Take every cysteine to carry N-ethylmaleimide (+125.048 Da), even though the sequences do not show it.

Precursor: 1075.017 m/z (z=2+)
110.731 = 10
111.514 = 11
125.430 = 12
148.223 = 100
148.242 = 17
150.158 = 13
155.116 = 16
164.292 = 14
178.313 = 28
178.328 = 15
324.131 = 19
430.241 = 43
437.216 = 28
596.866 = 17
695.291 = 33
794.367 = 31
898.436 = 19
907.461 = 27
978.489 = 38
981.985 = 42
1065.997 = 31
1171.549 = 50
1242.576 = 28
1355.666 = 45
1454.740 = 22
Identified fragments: 430.241: y4; 898.436: y8; 1171.549: y10 +SW; 1242.576: y11 +A; 1355.666: y12 +L; 1454.740: y13 +V; 981.985: y17++; 324.131: b3 +ADH; 437.216: b4 +L; 695.291: b6 +EE; 794.367: b7 +V; 907.461: b8 +L; 978.489: b9 +A
Peptide matches:
#1 ADHLEEVLASWETTHPGTR (confident)
Calculated monoisotopic mass: 2148.0236 Da | Intensity explained: 60% | Bond coverage: 9 of 18 | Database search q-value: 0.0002 | Order not fixed by the main ion series: A1-D2, S10-W11, E12-H15, P16-R19

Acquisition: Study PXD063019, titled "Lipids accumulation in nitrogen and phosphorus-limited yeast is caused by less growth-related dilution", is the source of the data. Species listed for the study: Yarrowia lipolytica and Rhodotorula toruloides. Sample details: strain: IFO0880; material: cells; method: label-free data-dependent acquisition, Orbitrap Fusion Lumos. The proteins underwent trypsin digestion. The fragments were produced by HCD.